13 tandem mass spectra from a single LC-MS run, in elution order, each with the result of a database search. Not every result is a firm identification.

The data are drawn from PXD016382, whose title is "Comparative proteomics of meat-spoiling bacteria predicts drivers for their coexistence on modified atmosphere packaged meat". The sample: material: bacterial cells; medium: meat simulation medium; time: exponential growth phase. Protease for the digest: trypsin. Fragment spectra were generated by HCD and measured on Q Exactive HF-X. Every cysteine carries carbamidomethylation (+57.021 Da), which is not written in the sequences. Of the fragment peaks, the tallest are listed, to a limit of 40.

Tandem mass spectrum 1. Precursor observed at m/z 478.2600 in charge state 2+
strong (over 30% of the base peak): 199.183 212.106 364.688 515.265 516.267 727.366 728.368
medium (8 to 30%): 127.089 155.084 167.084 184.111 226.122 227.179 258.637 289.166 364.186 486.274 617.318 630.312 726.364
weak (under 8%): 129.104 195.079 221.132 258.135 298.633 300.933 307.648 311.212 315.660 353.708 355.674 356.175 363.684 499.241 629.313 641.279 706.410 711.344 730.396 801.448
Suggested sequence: GPAIMPGGQK
Posterior probability: 90%
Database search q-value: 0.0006 | Order not shown by the fragments: G1-P2, P6-K10
Peak identities:
mz,ion
486.274,y(5)
617.318,y(6)
730.396,y(7)
801.448,y(8)
155.084,b(2)
226.122,b(3)
129.104,y(1)-H2O
127.089,a(2)

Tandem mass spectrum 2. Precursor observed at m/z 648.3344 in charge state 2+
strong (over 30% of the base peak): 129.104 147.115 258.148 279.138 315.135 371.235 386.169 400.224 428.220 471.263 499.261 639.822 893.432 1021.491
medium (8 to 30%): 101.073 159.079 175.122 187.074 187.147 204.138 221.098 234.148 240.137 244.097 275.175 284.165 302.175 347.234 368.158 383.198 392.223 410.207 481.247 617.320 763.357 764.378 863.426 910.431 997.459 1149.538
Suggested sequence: RMEVTFEQQK
Posterior probability: 90%
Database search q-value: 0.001 | Protein: Signal transduction histidine-protein kinase ArlS (BTBSAS_20221, A0A1D2KQU3) | Order not shown by the fragments: R1-T5, F6-E7
Peak identities:
mz,ion
147.115,y(1)
275.175,y(2)
617.320,b(5)
893.432,b(7)
1021.491,b(8)
129.104,y(1)-H2O
258.148,y(2)-NH3
639.822,parent-NH3++
101.073,imm. Q

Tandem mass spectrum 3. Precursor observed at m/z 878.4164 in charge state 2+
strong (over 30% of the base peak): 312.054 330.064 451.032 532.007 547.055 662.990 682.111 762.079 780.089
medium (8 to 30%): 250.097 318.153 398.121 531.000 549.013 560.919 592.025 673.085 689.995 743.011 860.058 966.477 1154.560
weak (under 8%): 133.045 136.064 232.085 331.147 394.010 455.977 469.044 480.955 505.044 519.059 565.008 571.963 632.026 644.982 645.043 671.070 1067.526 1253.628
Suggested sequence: GDGLCVSTPTGSTAYNR
Posterior probability: 90%
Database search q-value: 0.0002 | Protein: NAD kinase (ppnKA, A0A1D2LYB7) | Order not shown by the fragments: G1-C5, P9-R17
Peak identities:
mz,ion
966.477,y(9)
1067.526,y(10)
1154.560,y(11)
1253.628,y(12)

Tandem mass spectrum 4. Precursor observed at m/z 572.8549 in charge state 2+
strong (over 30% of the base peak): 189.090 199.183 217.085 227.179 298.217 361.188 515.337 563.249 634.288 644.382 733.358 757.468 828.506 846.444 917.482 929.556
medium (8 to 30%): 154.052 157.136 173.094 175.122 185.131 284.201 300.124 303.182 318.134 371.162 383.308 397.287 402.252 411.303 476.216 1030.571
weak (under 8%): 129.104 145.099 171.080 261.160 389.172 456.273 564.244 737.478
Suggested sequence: not identified

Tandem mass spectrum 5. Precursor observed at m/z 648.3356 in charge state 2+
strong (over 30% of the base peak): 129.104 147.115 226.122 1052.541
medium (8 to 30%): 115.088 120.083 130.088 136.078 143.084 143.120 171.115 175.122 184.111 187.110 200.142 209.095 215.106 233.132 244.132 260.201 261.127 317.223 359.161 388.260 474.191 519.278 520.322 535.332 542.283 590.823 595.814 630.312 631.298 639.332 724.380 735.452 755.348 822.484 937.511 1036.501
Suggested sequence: DKDDSSIFAGIK
Posterior probability: 99%
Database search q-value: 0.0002 | Protein: DNA polymerase III PolC-type (polC, A0A1D2JQL0) | Order not shown by the fragments: S6-I7
Peak identities:
mz,ion
147.115,y(1)
260.201,y(2)
317.223,y(3)
388.260,y(4)
535.332,y(5)
735.452,y(7)
822.484,y(8)
937.511,y(9)
1052.541,y(10)
590.823,y(11)++
244.132,b(2)
359.161,b(3)
474.191,b(4)
129.104,y(1)-H2O
130.088,y(1)-NH3
226.122,b(2)-H2O
639.332,parent-H2O++
143.120,GI-CO internal
171.115,GI internal
120.083,imm. F

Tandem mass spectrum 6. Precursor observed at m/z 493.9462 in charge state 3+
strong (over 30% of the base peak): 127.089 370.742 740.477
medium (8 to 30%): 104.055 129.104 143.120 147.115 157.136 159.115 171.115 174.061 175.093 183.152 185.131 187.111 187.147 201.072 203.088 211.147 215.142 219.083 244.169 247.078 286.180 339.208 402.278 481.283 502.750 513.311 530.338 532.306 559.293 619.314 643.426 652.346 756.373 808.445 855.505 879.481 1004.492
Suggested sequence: AMTLALADAHLQPK
Posterior probability: 90%
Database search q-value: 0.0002 | Protein: 3-oxoacyl-[acyl-carrier-protein] synthase 2 (fabF, A0A1D2LPD4) | Order not shown by the fragments: A1-M2, T3-L4, A5-L6, D8-Q12
Peak identities:
mz,ion
147.115,y(1)
244.169,y(2)
808.445,y(7)
879.481,y(8)
532.306,y(10)++
203.088,b(2)
129.104,y(1)-H2O
175.093,a(2)
104.055,imm. M
Apparently also in the isolation window: MDPIQAALK (2+), giving b(2) 247.078, y(4) 402.278, y(5) 530.338, y(6) 643.426, y(7) 740.477, y(8) 855.505

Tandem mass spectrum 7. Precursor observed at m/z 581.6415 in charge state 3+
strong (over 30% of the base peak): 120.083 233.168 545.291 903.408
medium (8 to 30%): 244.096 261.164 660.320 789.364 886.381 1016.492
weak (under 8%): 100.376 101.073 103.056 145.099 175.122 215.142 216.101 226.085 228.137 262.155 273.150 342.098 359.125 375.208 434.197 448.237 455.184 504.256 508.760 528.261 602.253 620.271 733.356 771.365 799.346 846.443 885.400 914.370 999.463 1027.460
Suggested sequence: TAQLAENPFTSISHAR
Posterior probability: 60%
Peak identities:
mz,ion
175.122,y(1)
145.099,a(2)
120.083,imm. F

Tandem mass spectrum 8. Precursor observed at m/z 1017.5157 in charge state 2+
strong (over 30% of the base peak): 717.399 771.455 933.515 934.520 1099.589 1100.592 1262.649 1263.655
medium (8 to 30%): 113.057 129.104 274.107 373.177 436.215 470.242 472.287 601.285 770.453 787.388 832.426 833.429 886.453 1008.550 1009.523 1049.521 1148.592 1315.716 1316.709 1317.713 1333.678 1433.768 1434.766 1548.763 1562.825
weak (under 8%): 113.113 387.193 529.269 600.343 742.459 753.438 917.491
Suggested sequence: VTGDLSQANVYVSVMGHEK
Posterior probability: 90%
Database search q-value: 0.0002 | Protein: Ribosome-binding factor A (rbfA, A0A1D2K5S2) | Order not shown by the fragments: V1-D4, S6-Q7, S13-V14, G16-K19
Peak identities:
mz,ion
470.242,y(4)
601.285,y(5)
787.388,y(7)
886.453,y(8)
1049.521,y(9)
1148.592,y(10)
1262.649,y(11)
1333.678,y(12)
1548.763,y(14)
373.177,b(4)
129.104,y(1)-H2O
Apparently also in the isolation window: KLTEQGIYPAVDPLASSSR (2+), giving b(5) 600.343, y(7) 717.399, b(7) 770.453, y(8) 832.426, b(8) 933.515, y(11) 1099.589

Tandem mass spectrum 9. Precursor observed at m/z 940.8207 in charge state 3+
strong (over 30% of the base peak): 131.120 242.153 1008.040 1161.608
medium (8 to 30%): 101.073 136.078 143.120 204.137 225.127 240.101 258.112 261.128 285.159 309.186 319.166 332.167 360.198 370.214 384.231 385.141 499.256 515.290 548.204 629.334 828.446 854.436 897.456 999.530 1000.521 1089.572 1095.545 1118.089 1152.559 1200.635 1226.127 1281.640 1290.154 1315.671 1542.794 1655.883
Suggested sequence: LQQESGYPYVINIDTVNKENPVDGK
Posterior probability: 99%
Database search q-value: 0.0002 | Order not shown by the fragments: L1-Q2, P8-V10, N12-I13, T15-V16, N17-E19, P21-V22, G24-K25
Peak identities:
mz,ion
204.137,y(2)
319.166,y(3)
515.290,y(5)
629.334,y(6)
1000.521,y(9)
1200.635,y(11)
1315.671,y(12)
1542.794,y(14)
1655.883,y(15)
828.446,y(15)++
1008.040,y(18)++
1089.572,y(19)++
1118.089,y(20)++
1161.608,y(21)++
1226.127,y(22)++
1290.154,y(23)++
242.153,b(2)
370.214,b(3)
499.256,b(4)
999.530,y(18)-NH3++
1281.640,y(23)-NH3++
225.127,b(2)-NH3
240.101,QE-H2O internal
258.112,QE internal
261.128,YP internal
360.198,PYV internal
101.073,imm. Q
136.078,imm. Y

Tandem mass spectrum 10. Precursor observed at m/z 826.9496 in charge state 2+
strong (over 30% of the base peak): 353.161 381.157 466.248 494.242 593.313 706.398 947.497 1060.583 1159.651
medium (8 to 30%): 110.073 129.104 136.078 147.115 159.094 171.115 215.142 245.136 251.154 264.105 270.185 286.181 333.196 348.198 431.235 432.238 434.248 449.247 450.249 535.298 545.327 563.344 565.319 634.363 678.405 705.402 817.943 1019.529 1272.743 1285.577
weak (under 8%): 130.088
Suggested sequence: AGDHLVLPTDVTTWK
Posterior probability: 99%
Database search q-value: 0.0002 | Protein: Mannose-6-phosphate isomerase (manA, A0A1D2LZA3) | Order not shown by the fragments: A1-D3, P8-D10
Peak identities:
mz,ion
147.115,y(1)
333.196,y(2)
434.248,y(3)
535.298,y(4)
634.363,y(5)
947.497,y(8)
1060.583,y(9)
1159.651,y(10)
1272.743,y(11)
705.402,y(12)++
381.157,b(4)
494.242,b(5)
593.313,b(6)
706.398,b(7)
1019.529,b(10)
129.104,y(1)-H2O
130.088,y(1)-NH3
353.161,a(4)
466.248,a(5)
565.319,a(6)
678.405,a(7)
817.943,parent-H2O++
251.154,HL internal
110.073,imm. H
159.094,imm. W

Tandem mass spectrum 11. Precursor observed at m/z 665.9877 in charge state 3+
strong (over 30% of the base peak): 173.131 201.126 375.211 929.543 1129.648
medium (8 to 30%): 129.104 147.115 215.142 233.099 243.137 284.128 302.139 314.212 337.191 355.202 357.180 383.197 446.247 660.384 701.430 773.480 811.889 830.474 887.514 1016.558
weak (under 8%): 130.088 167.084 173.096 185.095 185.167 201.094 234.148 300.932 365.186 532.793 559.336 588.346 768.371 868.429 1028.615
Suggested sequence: EMLSDVEHSMTQNFISK
Posterior probability: 90%
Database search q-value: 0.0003 | Order not shown by the fragments: E1-M2, D5-I15
Peak identities:
mz,ion
147.115,y(1)
234.148,y(2)
768.371,y(13)++
811.889,y(14)++
868.429,y(15)++
129.104,y(1)-H2O
130.088,y(1)-NH3
233.099,a(2)
Apparently also in the isolation window: EATVVELNDLVK (2+), giving b(3) 302.139, y(5) 588.346, y(6) 701.430, y(7) 830.474, y(8) 929.543, y(9) 1028.615

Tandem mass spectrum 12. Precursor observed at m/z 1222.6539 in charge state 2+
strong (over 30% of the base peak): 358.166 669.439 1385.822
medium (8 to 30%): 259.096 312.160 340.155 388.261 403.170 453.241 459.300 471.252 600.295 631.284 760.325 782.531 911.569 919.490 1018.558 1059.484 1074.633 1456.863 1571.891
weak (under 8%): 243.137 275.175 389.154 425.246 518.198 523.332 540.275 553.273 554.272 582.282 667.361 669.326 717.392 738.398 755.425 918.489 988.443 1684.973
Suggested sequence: EEVIECIDAPTLYEIPLALQK
Posterior probability: 99%
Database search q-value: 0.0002 | Protein: CTP synthase (pyrG, A0A1D2JY35) | Order not shown by the fragments: P10-L12, P16-L17, Q20-K21
Peak identities:
mz,ion
275.175,y(2)
388.261,y(3)
459.300,y(4)
669.439,y(6)
782.531,y(7)
911.569,y(8)
1074.633,y(9)
1385.822,y(12)
1456.863,y(13)
1571.891,y(14)
1684.973,y(15)
259.096,b(2)
358.166,b(3)
471.252,b(4)
600.295,b(5)
760.325,b(6)
988.443,b(8)
1059.484,b(9)
340.155,b(3)-H2O
453.241,b(4)-H2O
582.282,b(5)-H2O
243.137,IE internal
389.154,CID internal
403.170,IEC internal
518.198,ECID internal
523.332,PLALQ internal
717.392,PTLYEI internal

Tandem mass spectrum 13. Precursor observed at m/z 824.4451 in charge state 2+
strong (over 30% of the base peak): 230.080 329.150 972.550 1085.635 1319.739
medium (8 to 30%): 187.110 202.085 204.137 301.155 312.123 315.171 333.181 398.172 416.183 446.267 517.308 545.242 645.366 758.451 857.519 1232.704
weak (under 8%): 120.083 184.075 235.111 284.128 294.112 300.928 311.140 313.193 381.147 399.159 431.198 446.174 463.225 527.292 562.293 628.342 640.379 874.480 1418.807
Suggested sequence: NDVSFLDVIQAIEGK
Posterior probability: 99%
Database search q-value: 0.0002 | Order not shown by the fragments: N1-D2, G14-K15
Peak identities:
mz,ion
204.137,y(2)
333.181,y(3)
446.267,y(4)
517.308,y(5)
645.366,y(6)
758.451,y(7)
857.519,y(8)
972.550,y(9)
1085.635,y(10)
1232.704,y(11)
1319.739,y(12)
1418.807,y(13)
230.080,b(2)
329.150,b(3)
416.183,b(4)
187.110,y(2)-NH3
315.171,y(3)-H2O
628.342,y(6)-NH3
311.140,b(3)-H2O
312.123,b(3)-NH3
398.172,b(4)-H2O
399.159,b(4)-NH3
545.242,b(5)-H2O
202.085,a(2)
301.155,a(3)
235.111,SF internal
313.193,IQA internal
463.225,SFLD internal
120.083,imm. F